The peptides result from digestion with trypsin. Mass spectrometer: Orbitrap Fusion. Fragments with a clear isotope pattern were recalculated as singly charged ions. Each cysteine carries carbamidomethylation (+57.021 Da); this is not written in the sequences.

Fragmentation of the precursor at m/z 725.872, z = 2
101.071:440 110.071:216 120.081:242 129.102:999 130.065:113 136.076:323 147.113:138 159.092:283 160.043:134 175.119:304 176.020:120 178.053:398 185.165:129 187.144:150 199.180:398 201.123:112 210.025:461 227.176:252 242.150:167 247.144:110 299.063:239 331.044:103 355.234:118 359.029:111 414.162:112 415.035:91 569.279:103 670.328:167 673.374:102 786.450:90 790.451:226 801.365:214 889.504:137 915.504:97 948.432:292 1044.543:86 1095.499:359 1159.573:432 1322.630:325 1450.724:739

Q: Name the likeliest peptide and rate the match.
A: KYDEELQAWLR
Estimated probability: 99%
Close rivals: none found

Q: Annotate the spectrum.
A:
- 1450.724: p
- 101.071: imm. Q
- 1159.573: y9
- 1322.630: y10
- 136.076: imm. Y
- 175.119: y1
- 159.092: imm. W
- 673.374: y5
- 915.504: y7
- 786.450: y6
- 1044.543: y8